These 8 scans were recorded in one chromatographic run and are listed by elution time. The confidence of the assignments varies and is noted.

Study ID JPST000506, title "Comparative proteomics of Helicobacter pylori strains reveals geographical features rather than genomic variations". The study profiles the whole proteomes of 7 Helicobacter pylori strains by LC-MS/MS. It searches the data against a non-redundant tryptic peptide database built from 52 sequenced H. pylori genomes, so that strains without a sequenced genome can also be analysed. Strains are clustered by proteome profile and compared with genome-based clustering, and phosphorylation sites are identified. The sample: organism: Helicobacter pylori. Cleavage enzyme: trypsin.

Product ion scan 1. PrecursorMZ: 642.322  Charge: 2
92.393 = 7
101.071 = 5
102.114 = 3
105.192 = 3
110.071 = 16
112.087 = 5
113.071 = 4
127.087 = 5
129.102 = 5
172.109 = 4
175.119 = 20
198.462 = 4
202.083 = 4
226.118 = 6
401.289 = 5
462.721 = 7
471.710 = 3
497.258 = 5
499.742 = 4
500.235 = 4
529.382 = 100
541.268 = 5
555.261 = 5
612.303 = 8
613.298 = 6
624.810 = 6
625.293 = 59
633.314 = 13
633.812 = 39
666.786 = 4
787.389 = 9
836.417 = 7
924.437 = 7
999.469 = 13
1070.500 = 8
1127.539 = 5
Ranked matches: {"[+57.0215]-RAYGPGQHGQR": "more likely than not"}
Annotated peaks: 101.071 (imm(Q)), 110.071 (imm(H)), 112.087 (imm(R-NH3)), 175.119 (y1), 462.721 (b8 2+), 497.258 (y4), 500.235 (y9 2+), 555.261 (b10 2+), 633.314 (prec-H2O 2+), 633.812 (prec-NH3 2+), 787.389 (b7), 836.417 (y8), 924.437 (b8), 999.469 (y9), 1070.500 (y10)

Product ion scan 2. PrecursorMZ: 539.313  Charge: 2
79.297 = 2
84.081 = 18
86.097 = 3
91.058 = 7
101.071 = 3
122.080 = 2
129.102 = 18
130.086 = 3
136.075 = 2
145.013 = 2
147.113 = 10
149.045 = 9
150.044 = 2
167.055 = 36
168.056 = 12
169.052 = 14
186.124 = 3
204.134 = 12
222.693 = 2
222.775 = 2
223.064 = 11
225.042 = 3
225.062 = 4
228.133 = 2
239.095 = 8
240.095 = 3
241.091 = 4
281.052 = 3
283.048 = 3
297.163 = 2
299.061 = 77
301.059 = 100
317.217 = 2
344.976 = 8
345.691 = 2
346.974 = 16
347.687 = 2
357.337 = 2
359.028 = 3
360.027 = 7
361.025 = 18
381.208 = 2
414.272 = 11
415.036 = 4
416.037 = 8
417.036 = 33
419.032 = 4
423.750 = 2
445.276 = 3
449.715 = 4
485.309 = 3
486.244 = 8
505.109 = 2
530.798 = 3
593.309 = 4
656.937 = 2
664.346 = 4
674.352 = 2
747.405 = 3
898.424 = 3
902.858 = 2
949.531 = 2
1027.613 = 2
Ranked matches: {"KGNVH[+57.0215]APIGK": "less likely"}
Annotated peaks: 84.081 (imm(K-NH3)), 86.097 (imm(L/I)), 129.102 (y1-H2O), 130.086 (y1-NH3), 147.113 (y1), 186.124 (b2), 204.134 (y2), 297.163 (b5 2+), 317.217 (y3), 381.208 (b7 2+), 414.272 (y4), 485.309 (y5), 530.798 (prec-NH3 2+), 593.309 (b5), 664.346 (b6), 949.531 (y9)

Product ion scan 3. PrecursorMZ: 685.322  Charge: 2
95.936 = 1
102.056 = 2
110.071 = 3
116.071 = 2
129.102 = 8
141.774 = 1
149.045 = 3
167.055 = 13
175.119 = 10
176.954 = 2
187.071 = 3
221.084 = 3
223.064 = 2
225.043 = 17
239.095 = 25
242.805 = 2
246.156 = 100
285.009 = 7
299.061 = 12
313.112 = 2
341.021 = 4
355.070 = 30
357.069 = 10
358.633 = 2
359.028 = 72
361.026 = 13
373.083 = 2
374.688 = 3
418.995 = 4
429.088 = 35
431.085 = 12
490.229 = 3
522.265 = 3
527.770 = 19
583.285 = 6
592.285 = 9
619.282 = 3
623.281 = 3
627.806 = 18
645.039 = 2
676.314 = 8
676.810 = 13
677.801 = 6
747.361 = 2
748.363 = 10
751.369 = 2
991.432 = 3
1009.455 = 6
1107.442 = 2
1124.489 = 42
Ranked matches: {"DAELH[+57.0215]KEEDAR": "more likely than not"}
Annotated peaks: 102.056 (imm(E)), 110.071 (imm(H)), 175.119 (y1), 187.071 (b2), 246.156 (y2), 490.229 (y4), 527.770 (y8 2+), 583.285 (y9-H2O 2+), 592.285 (y9 2+), 619.282 (y10-NH3 2+), 623.281 (b5), 627.806 (y10 2+), 676.314 (prec-H2O 2+), 676.810 (prec-NH3 2+), 747.361 (y6), 751.369 (b6), 991.432 (b8-H2O), 1009.455 (b8), 1107.442 (b9-NH3), 1124.489 (b9)

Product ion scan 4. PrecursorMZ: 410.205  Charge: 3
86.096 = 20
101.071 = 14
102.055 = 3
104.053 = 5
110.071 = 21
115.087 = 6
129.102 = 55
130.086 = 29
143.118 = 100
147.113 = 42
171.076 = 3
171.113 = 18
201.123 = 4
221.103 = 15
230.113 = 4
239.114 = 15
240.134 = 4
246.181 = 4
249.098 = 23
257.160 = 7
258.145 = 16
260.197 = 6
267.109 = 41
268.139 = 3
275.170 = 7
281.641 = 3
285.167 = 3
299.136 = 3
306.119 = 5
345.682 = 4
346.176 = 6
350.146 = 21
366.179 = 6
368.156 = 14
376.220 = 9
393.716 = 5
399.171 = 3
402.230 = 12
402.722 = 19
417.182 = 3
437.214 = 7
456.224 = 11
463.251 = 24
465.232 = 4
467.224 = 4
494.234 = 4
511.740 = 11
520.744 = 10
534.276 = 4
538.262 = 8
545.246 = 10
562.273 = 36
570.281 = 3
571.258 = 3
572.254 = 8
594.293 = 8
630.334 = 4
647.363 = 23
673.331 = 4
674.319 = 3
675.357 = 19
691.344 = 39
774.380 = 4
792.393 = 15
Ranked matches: {"AVEHTPMSTQK": "more likely than not"}
Annotated peaks: 101.071 (imm(Q)), 102.055 (imm(E)), 104.053 (imm(M)), 110.071 (imm(H)), 129.102 (y1-H2O), 130.086 (y1-NH3), 143.118 (a2), 147.113 (y1), 171.113 (b2), 221.103 (internal HT-H2O), 230.113 (internal TQ), 239.114 (internal HT), 249.098 (internal EH-H2O), 257.160 (y2-H2O), 258.145 (y2-NH3), 267.109 (internal EH), 275.170 (y2), 346.176 (y6 2+), 350.146 (internal EHT-H2O), 366.179 (internal VEH), 368.156 (internal EHT), 376.220 (y3), 417.182 (internal TPMS), 437.214 (b4), 456.224 (y8-H2O 2+), 463.251 (y4), 465.232 (y8 2+), 467.224 (internal VEHT), 520.744 (y9-H2O 2+), 538.262 (b5), 570.281 (y10-H2O 2+), 594.293 (y5), 673.331 (y6-H2O), 674.319 (y6-NH3), 691.344 (y6), 774.380 (y7-H2O), 792.393 (y7)

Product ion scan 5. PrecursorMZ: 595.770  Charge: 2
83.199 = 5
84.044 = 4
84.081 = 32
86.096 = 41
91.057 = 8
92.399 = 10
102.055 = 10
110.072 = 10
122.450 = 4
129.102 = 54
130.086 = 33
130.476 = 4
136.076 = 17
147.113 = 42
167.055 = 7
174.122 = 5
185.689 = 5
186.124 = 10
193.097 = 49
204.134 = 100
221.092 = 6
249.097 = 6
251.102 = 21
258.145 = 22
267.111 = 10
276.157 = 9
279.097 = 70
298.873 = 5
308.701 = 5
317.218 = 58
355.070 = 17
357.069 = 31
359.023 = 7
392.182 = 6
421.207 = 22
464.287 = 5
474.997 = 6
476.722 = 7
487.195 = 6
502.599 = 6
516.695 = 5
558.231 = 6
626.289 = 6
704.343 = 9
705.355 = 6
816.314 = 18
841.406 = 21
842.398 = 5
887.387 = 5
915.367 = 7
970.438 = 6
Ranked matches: {"GYEHAQ[+0.9840]EVEK": "highly likely"}
Order taken from the database: G1-Y2, Q6-E7
Annotated peaks: 84.044 (imm(E-H2O)), 84.081 (imm(K-NH3)), 102.055 (imm(E)), 110.072 (imm(H)), 129.102 (y1-H2O), 130.086 (y1-NH3), 136.076 (imm(Y)), 147.113 (y1), 193.097 (a2), 221.092 (b2), 258.145 (y2-H2O), 276.157 (y2), 421.207 (y7 2+), 476.722 (y8-H2O 2+), 487.195 (b4), 558.231 (b5), 704.343 (y6), 816.314 (b7), 841.406 (y7)

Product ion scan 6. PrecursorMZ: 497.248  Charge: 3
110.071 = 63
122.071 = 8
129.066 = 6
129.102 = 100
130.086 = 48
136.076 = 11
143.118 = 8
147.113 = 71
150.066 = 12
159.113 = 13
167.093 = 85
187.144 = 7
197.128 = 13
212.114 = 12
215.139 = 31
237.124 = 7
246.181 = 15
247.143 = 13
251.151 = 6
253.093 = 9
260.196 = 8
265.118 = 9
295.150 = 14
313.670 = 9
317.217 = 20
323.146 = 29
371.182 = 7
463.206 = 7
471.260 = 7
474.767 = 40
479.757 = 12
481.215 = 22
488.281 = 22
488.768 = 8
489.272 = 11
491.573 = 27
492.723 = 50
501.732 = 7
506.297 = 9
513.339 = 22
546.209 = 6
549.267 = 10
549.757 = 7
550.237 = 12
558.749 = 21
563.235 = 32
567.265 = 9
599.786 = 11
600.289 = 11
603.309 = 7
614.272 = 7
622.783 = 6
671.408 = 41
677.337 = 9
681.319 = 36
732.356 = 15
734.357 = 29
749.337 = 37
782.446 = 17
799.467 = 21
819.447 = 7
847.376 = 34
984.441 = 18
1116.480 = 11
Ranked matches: {"KYTIHDEN[+0.9840]NQVK": "almost certain"}
Order taken from the database: none
Annotated peaks: 110.071 (imm(H)), 129.102 (y1-H2O), 130.086 (y1-NH3), 136.076 (imm(Y)), 147.113 (y1), 187.144 (internal TI-CO), 197.128 (internal TI-H2O), 215.139 (internal TI), 237.124 (internal YT-CO), 246.181 (y2), 251.151 (internal IH), 253.093 (internal HD), 265.118 (internal YT), 313.670 (b5-NH3 2+), 371.182 (b6-NH3 2+), 471.260 (y4-NH3), 488.281 (y4), 489.272 (b4-NH3), 491.573 (prec-NH3 3+), 492.723 (y8 2+), 501.732 (b8 2+), 506.297 (b4), 549.267 (y9 2+), 550.237 (b9-NH3 2+), 558.749 (b9 2+), 599.786 (y10 2+), 600.289 (y10 2+ 13C), 603.309 (y5), 614.272 (b10-NH3 2+), 622.783 (b10 2+), 681.319 (y11 2+), 732.356 (y6), 847.376 (y7), 984.441 (y8), 1116.480 (b9)

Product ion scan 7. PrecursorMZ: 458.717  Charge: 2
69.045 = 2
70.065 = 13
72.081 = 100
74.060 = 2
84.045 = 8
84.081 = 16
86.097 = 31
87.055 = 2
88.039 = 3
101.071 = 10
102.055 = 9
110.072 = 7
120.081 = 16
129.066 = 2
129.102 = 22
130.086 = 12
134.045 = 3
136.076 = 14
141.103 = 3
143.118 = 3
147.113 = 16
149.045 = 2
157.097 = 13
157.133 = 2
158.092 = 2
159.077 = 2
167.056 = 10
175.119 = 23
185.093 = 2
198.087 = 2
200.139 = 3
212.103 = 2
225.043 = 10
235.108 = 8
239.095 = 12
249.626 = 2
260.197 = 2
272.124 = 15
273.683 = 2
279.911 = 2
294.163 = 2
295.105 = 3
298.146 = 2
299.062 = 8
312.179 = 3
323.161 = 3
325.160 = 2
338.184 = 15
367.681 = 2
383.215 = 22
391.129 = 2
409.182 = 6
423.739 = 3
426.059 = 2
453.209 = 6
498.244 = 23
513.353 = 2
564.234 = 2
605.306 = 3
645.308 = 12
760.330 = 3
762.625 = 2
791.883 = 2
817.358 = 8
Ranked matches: {"VGDFN[+0.9840]AHR": "almost certain"}
Order taken from the database: none
Annotated peaks: 72.081 (imm(V)), 88.039 (imm(D)), 110.072 (imm(H)), 120.081 (imm(F)), 129.102 (a2), 157.097 (b2), 158.092 (y1-NH3), 175.119 (y1), 249.626 (y4 2+), 272.124 (b3), 312.179 (y2), 323.161 (y5 2+), 383.215 (y3), 409.182 (y7 2+), 498.244 (y4), 645.308 (y5), 760.330 (y6), 817.358 (y7)

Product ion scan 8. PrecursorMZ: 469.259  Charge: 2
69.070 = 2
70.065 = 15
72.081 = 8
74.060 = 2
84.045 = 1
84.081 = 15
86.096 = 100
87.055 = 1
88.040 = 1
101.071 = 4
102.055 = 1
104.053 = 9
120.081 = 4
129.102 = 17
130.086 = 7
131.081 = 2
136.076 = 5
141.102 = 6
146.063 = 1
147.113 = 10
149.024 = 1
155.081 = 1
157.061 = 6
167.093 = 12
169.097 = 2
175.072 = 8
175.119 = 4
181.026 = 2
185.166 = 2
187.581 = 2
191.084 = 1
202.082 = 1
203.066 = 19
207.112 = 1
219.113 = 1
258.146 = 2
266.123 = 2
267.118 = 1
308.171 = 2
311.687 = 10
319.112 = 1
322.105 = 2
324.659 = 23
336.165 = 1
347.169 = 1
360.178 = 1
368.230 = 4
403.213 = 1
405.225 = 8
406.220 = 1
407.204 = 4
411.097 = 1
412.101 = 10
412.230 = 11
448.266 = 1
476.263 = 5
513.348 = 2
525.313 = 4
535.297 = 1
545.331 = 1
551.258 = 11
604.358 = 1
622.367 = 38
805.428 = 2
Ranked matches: {"SDIPLH[+57.0215]AK": "more likely than not"}
Annotated peaks: 70.065 (imm(P)), 84.081 (imm(K-NH3)), 86.096 (imm(L/I)), 88.040 (imm(D)), 129.102 (y1-H2O), 130.086 (y1-NH3), 147.113 (y1), 175.072 (a2), 203.066 (b2), 266.123 (internal H[+57.0215]A), 308.171 (internal LH[+57.0215]), 311.687 (y5 2+), 368.230 (y6 2+), 405.225 (internal PLH[+57.0215]), 412.230 (y3), 476.263 (internal PLH[+57.0215]A), 525.313 (y4), 622.367 (y5)